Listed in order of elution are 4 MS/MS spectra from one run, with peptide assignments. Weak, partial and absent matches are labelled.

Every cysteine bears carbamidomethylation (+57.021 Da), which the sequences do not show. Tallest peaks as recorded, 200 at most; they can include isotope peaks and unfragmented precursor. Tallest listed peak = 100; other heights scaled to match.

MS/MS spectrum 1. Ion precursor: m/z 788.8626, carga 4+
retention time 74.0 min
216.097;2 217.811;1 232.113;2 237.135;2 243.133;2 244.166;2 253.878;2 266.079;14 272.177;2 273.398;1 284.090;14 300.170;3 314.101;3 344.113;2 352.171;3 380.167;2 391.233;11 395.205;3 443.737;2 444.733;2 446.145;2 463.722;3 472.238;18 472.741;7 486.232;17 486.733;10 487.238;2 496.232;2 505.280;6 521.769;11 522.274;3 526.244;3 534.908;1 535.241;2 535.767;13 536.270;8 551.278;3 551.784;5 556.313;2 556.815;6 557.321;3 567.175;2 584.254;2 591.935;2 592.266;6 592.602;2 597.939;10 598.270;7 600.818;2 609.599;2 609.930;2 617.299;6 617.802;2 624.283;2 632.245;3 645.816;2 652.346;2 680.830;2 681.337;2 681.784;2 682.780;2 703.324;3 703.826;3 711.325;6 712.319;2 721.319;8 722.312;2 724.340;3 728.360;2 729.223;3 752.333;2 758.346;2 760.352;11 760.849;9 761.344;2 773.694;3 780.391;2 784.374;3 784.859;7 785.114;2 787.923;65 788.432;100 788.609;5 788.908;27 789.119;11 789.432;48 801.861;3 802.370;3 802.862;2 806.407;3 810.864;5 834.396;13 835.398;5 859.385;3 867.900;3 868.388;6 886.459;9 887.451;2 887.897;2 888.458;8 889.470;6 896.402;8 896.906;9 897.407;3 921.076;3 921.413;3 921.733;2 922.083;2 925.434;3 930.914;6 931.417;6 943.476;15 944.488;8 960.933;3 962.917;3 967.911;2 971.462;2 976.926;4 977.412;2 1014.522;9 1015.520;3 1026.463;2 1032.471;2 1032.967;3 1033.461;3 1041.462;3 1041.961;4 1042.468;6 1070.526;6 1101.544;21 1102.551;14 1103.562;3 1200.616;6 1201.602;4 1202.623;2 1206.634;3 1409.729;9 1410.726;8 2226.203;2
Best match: AGNHGFHIHVYGDNTNGCVSAGPHFNPFK as its M+1 isotope
Posterior probability: 98%
Observed mass: 3151.421 Da (M+1 peak)
Annotation: internal NT = 216.10, internal HV = 237.14, a4 = 352.17, b4 = 380.17, y3 = 391.23, y6++ = 395.21, y7++ = 443.74, y8-NH3++ = 463.72, y8++ = 472.24, y8++ M+1 = 472.74, b9++ = 486.23, b9++ M+1 = 486.73, b9++ M+2 = 487.24, internal PHFN = 496.23, y4 = 505.28, b10++ = 535.77, b10++ M+1 = 536.27, y10++ = 551.28, y10++ M+1 = 551.78, b6 = 584.25, b17+++ = 597.94, b17+++ M+1 = 598.27, y11++ = 600.82, b11++ = 617.30, b11++ M+1 = 617.80, b12++ = 645.82, y5 = 652.35, y12++ = 680.83, y12++ M+1 = 681.34, b13++ = 703.32, b13++ M+1 = 703.83, b7 = 721.32, b14++ = 760.35, b14++ M+1 = 760.85, b14++ M+2 = 761.34, b15-H2O++ = 801.86, b15-H2O++ M+1 = 802.37, a8 = 806.41, b15++ = 810.86, b8 = 834.40, b8 M+1 = 835.40, b16-NH3++ = 859.39, b16++ = 867.90, y7 = 886.46, b17-NH3++ = 887.90, b17++ = 896.40, b17++ M+1 = 896.91, b17++ M+2 = 897.41, b26+++ = 921.08, b26+++ M+1 = 921.41, y8 = 943.48, b18-NH3++ = 967.91, b9 = 971.46, y9 = 1014.52, y9 M+1 = 1015.52, y19-H2O++ = 1032.47, y19-H2O++ M+1 = 1032.97, y19-H2O++ M+2 = 1033.46, y19++ = 1041.46, y19++ M+1 = 1041.96, y19++ M+2 = 1042.47, b10 = 1070.53, y10 = 1101.54, y10 M+1 = 1102.55, y10 M+2 = 1103.56, y11 = 1200.62

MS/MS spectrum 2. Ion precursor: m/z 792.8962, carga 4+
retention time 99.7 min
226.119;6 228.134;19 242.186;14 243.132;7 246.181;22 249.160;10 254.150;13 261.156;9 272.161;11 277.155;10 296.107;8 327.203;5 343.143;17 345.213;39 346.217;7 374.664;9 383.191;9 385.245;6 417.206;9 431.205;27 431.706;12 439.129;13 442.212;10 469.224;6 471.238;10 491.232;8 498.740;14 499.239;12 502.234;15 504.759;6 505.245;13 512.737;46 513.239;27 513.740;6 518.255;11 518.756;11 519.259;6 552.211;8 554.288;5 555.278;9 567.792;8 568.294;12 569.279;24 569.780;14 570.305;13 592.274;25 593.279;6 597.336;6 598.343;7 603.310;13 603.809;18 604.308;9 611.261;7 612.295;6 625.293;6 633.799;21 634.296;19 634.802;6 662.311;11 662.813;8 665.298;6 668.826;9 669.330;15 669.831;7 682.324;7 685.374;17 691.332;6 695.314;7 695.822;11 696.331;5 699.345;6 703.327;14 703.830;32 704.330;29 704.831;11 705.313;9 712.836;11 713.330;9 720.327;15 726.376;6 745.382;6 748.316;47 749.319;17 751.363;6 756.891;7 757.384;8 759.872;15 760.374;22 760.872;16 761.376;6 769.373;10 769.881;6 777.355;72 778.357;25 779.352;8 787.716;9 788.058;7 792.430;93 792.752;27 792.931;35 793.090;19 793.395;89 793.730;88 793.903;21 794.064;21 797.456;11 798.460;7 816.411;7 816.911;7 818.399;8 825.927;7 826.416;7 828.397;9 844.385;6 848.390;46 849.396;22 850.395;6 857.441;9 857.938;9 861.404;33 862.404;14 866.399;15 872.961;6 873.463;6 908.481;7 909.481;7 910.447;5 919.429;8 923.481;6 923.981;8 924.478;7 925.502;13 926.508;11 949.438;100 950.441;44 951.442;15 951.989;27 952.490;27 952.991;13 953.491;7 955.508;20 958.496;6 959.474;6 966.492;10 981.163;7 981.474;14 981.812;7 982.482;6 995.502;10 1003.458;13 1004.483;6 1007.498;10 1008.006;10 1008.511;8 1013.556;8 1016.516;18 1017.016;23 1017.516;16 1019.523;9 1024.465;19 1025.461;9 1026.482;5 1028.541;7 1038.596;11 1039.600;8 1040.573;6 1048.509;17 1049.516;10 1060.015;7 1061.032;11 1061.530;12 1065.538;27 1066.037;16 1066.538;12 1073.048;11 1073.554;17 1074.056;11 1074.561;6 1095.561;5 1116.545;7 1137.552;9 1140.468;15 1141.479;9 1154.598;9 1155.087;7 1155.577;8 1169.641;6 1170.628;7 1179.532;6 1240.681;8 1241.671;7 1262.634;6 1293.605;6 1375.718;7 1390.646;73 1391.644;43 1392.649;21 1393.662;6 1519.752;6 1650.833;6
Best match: [Carbamyl]-ALMDHHIYLEGTLLKPNMVTAGQSCPTK
Posterior probability: 65%
Observed mass: 3167.556 Da
Annotation: b2 = 228.13, internal LK = 242.19, internal LE = 243.13, internal IY-CO = 249.16, internal GTL-H2O = 254.15, internal GTL = 272.16, internal IY = 277.16, y3-H2O = 327.20, internal PNM = 343.14, y3 = 345.21, y3 M+1 = 346.22, b6++ = 374.66, internal GTLL = 385.25, b7++ = 431.21, b7++ M+1 = 431.71, internal PNMV = 442.21, internal KPNM = 471.24, y4 = 505.25, b8++ = 512.74, b8++ M+1 = 513.24, b8++ M+2 = 513.74, b9++ = 569.28, b9++ M+1 = 569.78, y5 = 592.27, y5 M+1 = 593.28, b5 = 611.26, b10++ = 633.80, b10++ M+1 = 634.30, b10++ M+2 = 634.80, b11++ = 662.31, b11++ M+1 = 662.81, y13++ = 695.82, b12-H2O++ = 703.83, b12-H2O++ M+1 = 704.33, b12-H2O++ M+2 = 704.83, b12++ = 712.84, y6 = 720.33, b6 = 748.32, b6 M+1 = 749.32, y14-NH3++ = 751.36, y14++ = 759.87, b13-H2O++ = 760.37, b13-H2O++ M+1 = 760.87, b13-H2O++ M+2 = 761.38, b13++ = 769.37, b13++ M+1 = 769.88, y7 = 777.36, y7 M+1 = 778.36, y15++ = 816.41, y15++ M+1 = 816.91, b14++ = 825.93, y8 = 848.39, y8 M+1 = 849.40, y8 M+2 = 850.40, b7 = 861.40, b7 M+1 = 862.40, y16++ = 872.96, y16++ M+1 = 873.46, y17++ = 923.48, y17++ M+1 = 923.98, y17++ M+2 = 924.48, y9 = 949.44, y9 M+1 = 950.44, y9 M+2 = 951.44, y18++ = 951.99, y18++ M+1 = 952.49, y18++ M+2 = 952.99, y18++ M+3 = 953.49, b17++ = 995.50, y19-H2O++ = 1007.50, y19-H2O++ M+1 = 1008.01, y19-H2O++ M+2 = 1008.51, y19++ = 1016.52, y19++ M+1 = 1017.02, y19++ M+2 = 1017.52, b8 = 1024.47, b8 M+1 = 1025.46, y10 = 1048.51, y10 M+1 = 1049.52, b18++ = 1061.03, b18++ M+1 = 1061.53, y20++ = 1073.05, y20++ M+1 = 1073.55, y20++ M+2 = 1074.06, y20++ M+3 = 1074.56, b9 = 1137.55, y21++ = 1154.60, y12 = 1293.61, y13 = 1390.65, y13 M+1 = 1391.64, y13 M+2 = 1392.65, y13 M+3 = 1393.66, b13-H2O = 1519.75, b14 = 1650.83

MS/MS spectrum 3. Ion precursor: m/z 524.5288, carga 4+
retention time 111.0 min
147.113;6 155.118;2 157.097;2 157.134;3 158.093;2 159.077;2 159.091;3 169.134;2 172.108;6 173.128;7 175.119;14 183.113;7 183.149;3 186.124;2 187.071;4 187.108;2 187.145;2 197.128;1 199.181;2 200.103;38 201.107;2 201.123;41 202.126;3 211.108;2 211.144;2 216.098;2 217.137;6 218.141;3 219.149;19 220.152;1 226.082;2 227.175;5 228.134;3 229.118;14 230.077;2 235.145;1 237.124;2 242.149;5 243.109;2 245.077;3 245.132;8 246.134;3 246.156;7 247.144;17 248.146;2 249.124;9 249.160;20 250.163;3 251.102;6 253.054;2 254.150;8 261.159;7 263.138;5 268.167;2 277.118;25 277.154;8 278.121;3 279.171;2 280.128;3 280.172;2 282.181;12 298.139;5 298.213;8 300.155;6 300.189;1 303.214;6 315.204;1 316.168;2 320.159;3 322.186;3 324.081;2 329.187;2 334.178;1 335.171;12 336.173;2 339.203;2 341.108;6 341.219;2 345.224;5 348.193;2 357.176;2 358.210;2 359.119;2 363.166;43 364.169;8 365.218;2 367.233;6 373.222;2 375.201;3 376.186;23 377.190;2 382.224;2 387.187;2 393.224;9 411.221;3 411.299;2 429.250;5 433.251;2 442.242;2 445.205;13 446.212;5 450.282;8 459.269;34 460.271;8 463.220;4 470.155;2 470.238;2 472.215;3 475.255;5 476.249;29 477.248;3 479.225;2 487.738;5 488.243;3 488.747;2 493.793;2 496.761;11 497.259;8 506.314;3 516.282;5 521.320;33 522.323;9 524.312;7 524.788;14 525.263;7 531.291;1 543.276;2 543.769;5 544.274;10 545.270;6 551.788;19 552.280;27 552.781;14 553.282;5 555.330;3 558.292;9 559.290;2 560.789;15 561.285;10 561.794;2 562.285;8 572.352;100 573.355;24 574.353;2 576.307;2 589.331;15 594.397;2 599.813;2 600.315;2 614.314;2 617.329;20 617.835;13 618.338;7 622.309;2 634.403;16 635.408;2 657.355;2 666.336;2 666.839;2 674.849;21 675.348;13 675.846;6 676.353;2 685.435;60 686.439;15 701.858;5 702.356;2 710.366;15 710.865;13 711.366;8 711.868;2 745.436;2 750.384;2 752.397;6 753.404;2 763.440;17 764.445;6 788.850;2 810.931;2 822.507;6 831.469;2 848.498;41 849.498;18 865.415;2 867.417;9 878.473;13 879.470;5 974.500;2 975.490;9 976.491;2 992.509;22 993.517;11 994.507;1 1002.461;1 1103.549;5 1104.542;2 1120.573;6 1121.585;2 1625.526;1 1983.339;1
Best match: VFEVSLADLQNDEIAFRK as its M+1 isotope
Posterior probability: 99%
Observed mass: 2094.086 Da (M+1 peak)
Annotation: y1 = 147.11, a2 = 219.15, a2 M+1 = 220.15, b2 = 247.14, b2 M+1 = 248.15, internal VSL-H2O = 282.18, internal LAD = 300.16, internal VSL = 300.19, y2 = 303.21, internal NDE-H2O = 341.11, a3 = 348.19, internal DLQ = 357.18, internal NDE = 359.12, y6-H2O++ = 373.22, b3 = 376.19, b3 M+1 = 377.19, y6++ = 382.22, internal SLAD = 387.19, y3-NH3 = 433.25, y3 = 450.28, internal FEVS = 463.22, b4 = 475.26, y8++ = 496.76, y8++ M+1 = 497.26, y4 = 521.32, y4 M+1 = 522.32, b5-H2O = 544.27, y9-H2O++ = 551.79, y9-NH3++ = 552.28, y9-NH3++ M+1 = 552.78, y9-NH3++ M+2 = 553.28, y9++ = 560.79, y10++ = 617.33, y10++ M+1 = 617.84, y10++ M+2 = 618.34, y5 = 634.40, y5 M+1 = 635.41, b6-H2O = 657.36, y11-NH3++ = 666.34, y11-NH3++ M+1 = 666.84, y11++ = 674.85, y11++ M+1 = 675.35, y11++ M+2 = 675.85, y11++ M+3 = 676.35, y12-NH3++ = 701.86, y12-NH3++ M+1 = 702.36, y12++ = 710.37, y12++ M+1 = 710.87, y12++ M+2 = 711.37, y12++ M+3 = 711.87, y6-H2O = 745.44, y6 = 763.44, y6 M+1 = 764.45, y7 = 878.47, y7 M+1 = 879.47, y8-NH3 = 975.49, y8-NH3 M+1 = 976.49, y8 = 992.51, y8 M+1 = 993.52, y9-NH3 = 1103.55, y9 = 1120.57, y9 M+1 = 1121.59

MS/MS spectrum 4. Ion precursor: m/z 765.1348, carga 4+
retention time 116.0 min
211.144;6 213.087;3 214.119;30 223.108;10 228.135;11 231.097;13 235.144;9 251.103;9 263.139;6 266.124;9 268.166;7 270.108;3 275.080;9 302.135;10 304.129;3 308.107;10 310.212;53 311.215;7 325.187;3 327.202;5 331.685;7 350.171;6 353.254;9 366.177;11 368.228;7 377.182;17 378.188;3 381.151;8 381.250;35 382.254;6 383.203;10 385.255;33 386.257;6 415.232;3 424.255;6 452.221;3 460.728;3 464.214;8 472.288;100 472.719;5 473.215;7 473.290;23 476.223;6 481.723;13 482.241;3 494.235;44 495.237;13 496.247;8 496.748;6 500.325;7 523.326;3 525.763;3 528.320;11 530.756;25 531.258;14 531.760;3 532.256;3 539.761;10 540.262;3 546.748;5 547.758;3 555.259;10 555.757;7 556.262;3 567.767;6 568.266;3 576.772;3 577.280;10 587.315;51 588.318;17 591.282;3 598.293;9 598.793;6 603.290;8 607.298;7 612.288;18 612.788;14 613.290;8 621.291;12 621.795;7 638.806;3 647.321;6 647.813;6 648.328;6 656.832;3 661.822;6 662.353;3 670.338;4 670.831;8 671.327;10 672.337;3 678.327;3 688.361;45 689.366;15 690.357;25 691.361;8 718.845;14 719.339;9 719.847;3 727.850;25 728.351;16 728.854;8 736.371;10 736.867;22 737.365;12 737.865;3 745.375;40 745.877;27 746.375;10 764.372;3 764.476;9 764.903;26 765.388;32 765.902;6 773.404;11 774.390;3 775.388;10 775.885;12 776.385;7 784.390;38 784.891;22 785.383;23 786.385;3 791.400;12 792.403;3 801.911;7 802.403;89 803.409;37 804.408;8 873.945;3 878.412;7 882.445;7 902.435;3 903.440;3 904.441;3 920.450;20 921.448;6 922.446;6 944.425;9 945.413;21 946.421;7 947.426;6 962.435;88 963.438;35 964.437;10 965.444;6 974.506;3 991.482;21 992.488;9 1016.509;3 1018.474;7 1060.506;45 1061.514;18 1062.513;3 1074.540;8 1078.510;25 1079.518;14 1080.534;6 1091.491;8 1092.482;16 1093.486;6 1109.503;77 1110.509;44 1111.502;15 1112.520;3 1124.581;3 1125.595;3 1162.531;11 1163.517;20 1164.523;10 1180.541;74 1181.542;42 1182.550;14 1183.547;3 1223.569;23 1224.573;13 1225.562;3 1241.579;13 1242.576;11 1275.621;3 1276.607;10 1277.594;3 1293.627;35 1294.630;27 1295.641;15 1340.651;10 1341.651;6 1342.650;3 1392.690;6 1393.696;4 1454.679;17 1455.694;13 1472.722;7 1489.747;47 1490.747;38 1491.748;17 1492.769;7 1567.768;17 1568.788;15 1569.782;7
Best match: IDHQPVTEASYVNIPVIAFCNTDSPLR as its M+1 isotope
Posterior probability: 99%
Observed mass: 3056.510 Da (M+1 peak)
Annotation: internal IP = 211.14, internal TE-H2O = 213.09, internal VN = 214.12, internal SY-CO = 223.11, y4-NH3++ = 228.14, internal TE = 231.10, internal YV-CO = 235.14, internal SY = 251.10, internal YV = 263.14, internal HQ = 266.12, internal CN = 275.08, internal TEA = 302.14, internal FC = 308.11, internal IPV = 310.21, internal IPV M+1 = 311.22, internal QPV = 325.19, internal VNI = 327.20, internal SYV = 350.17, b3 = 366.18, y3-NH3 = 368.23, internal YVN = 377.18, internal YVN M+1 = 378.19, internal DHQ = 381.15, internal PVIA = 381.25, internal PVIA M+1 = 382.25, y3 = 385.26, y3 M+1 = 386.26, internal VNIP = 424.26, b8++ = 460.73, internal SYVN = 464.21, y4 = 472.29, y8-H2O++ = 472.72, y4 M+1 = 473.29, b4-H2O = 476.22, y8++ = 481.72, b4 = 494.24, b4 M+1 = 495.24, b9++ = 496.25, b9++ M+1 = 496.75, internal PVIAF = 528.32, b10-H2O++ = 530.76, b10-H2O++ M+1 = 531.26, b10-H2O++ M+2 = 531.76, b10++ = 539.76, b10++ M+1 = 540.26, y9-NH3++ = 546.75, y9++ = 555.26, y9++ M+1 = 555.76, y9++ M+2 = 556.26, y5 = 587.32, y5 M+1 = 588.32, b5 = 591.28, b11-H2O++ = 612.29, b11-H2O++ M+1 = 612.79, b11-H2O++ M+2 = 613.29, b11++ = 621.29, b11++ M+1 = 621.80, y11-NH3++ = 638.81, y11++ = 647.32, b12-H2O++ = 661.82, b12++ = 670.83, y6-NH3 = 671.33, y6 = 688.36, y6 M+1 = 689.37, b6 = 690.36, b6 M+1 = 691.36, b13-H2O++ = 718.85, b13++ = 727.85, b13++ M+1 = 728.35, b13++ M+2 = 728.85, y13-H2O++ = 736.37, y13-NH3++ = 736.87, y13-NH3++ M+1 = 737.37, y13-NH3++ M+2 = 737.87, y13++ = 745.38, y13++ M+1 = 745.88, y13++ M+2 = 746.38, b14-H2O++ = 775.39, b14-NH3++ = 775.89, b14-NH3++ M+1 = 776.39, b14++ = 784.39, b14++ M+1 = 784.89, y7-NH3 = 785.38, y7-NH3 M+1 = 786.39, b7 = 791.40, b7 M+1 = 792.40, y14++ = 801.91, y7 = 802.40, y7 M+1 = 803.41, y7 M+2 = 804.41, b16-NH3++ = 873.95, b16++ = 882.45, b8-H2O = 902.44, b8-H2O M+1 = 903.44, b8-H2O M+2 = 904.44, b8 = 920.45, b8 M+1 = 921.45, b8 M+2 = 922.45, y8-H2O = 944.43, y8-NH3 = 945.41, y8-NH3 M+1 = 946.42, y8-NH3 M+2 = 947.43, y8 = 962.44, y8 M+1 = 963.44, y8 M+2 = 964.44, y8 M+3 = 965.44, b18++ = 974.51, b9 = 991.48, b9 M+1 = 992.49, b10-H2O = 1060.51, b10-H2O M+1 = 1061.51, b10-H2O M+2 = 1062.51, b10 = 1078.51, b10 M+1 = 1079.52, y9-H2O = 1091.49, y9-NH3 = 1092.48, y9-NH3 M+1 = 1093.49, y9 = 1109.50, y9 M+1 = 1110.51, y10-H2O = 1162.53, y10-NH3 = 1163.52, y10-NH3 M+1 = 1164.52, y10 = 1180.54, y10 M+1 = 1181.54, y10 M+2 = 1182.55, y10 M+3 = 1183.55, b11-H2O = 1223.57, b11-H2O M+1 = 1224.57, b11 = 1241.58, b11 M+1 = 1242.58, y11-H2O = 1275.62, y11-NH3 = 1276.61, y11 = 1293.63, y11 M+1 = 1294.63, y11 M+2 = 1295.64, b12 = 1340.65, b12 M+1 = 1341.65, b12 M+2 = 1342.65, y12 = 1392.69, y12 M+1 = 1393.70, b13 = 1454.68, b13 M+1 = 1455.69, y13-NH3 = 1472.72, y13 = 1489.75, y13 M+1 = 1490.75, y13 M+2 = 1491.75, b14 = 1567.77

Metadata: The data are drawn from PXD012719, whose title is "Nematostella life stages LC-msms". The sample material stems from Nematostella vectensis. Digest: trypsin. MS instrument: Q Exactive | fragmentation: HCD.